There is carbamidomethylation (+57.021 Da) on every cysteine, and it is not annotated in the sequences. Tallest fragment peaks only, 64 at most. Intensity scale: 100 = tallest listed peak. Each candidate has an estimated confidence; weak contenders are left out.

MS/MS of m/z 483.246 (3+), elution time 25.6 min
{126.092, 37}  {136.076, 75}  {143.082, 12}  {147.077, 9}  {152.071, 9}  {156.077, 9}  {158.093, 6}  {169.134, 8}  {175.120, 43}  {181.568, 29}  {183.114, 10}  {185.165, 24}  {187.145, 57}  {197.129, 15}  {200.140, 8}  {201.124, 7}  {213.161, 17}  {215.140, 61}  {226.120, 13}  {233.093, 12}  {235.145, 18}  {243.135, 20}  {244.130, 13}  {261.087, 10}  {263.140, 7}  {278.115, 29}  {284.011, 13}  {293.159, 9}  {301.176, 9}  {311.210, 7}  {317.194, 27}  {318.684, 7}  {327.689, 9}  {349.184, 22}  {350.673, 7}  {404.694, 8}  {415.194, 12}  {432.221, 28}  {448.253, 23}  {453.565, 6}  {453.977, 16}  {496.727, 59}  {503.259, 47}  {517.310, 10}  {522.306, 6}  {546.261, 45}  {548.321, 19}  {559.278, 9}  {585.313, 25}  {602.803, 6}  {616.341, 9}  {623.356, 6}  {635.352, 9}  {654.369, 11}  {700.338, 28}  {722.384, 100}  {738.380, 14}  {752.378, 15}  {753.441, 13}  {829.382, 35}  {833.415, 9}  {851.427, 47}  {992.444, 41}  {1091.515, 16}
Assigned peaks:
| m/z | ion |
|---|---|
| 136.08 | immonium Y |
| 143.08 | b2 |
| 158.09 | y1-17 |
| 175.12 | y1 |
| 226.12 | b3-18 |
| 244.13 | b3 |
| 293.16 | y5^2+ |
| 349.18 | y3 |
| 350.67 | y6^2+ |
| 415.19 | y7^2+ |
| 448.25 | y4 |
| 496.73 | y8^2+ |
| 546.26 | y9^2+ |
| 585.31 | y5 |
| 602.80 | y10^2+ |
| 700.34 | y6 |
| 829.38 | y7 |
| 992.44 | y8 |
| 1091.52 | y9 |
Sequence: AATIVYEDHVSSR
Confidence: 0.99
Intensity explained: 37%
Bond coverage: 10 of 12
Organism: Saccharomyces cerevisiae
Order not shown by the fragments: none

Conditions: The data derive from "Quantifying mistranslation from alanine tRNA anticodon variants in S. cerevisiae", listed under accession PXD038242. Organism: Saccharomyces cerevisiae. Sample conditions: material: cells; medium: medium lacking leucine and uracil. Protein cleavage by trypsin. Note that the data were acquired on Orbitrap Eclipse with HCD fragmentation.